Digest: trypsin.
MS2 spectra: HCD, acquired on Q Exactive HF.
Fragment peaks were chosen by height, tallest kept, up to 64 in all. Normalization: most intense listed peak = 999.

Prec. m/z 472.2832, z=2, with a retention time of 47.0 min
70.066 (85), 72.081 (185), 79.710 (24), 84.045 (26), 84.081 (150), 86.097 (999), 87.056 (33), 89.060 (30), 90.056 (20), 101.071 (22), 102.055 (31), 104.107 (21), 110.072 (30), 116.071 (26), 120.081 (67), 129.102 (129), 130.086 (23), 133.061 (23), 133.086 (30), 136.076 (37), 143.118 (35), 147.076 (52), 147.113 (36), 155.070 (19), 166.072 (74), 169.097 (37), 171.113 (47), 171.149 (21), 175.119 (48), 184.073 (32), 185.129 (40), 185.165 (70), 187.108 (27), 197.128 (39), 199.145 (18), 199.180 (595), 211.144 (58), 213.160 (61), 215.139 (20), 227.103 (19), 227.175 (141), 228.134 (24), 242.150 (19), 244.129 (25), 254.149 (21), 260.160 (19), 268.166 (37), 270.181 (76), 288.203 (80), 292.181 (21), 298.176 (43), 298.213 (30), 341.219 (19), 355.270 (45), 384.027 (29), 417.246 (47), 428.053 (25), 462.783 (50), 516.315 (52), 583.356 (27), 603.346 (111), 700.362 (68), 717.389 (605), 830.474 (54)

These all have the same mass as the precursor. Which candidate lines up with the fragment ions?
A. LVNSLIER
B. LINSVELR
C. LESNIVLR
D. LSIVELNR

LINSVELR, option B.

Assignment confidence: 0.99
Labelled peaks: 86.097: immonium L/I; 717.389: y6; 199.180: a2; 72.081: immonium V; 227.175: b2; 603.346: y5; 288.203: y2; 700.362: y6-17; 830.474: y7; 516.315: y4; 175.119: y1; 417.246: y3; 169.097: internal-SV-18; 87.056: immonium N; 102.055: immonium E; 187.108: internal-SV; 84.045: immonium E-18; 228.134: internal-IN; 341.219: b3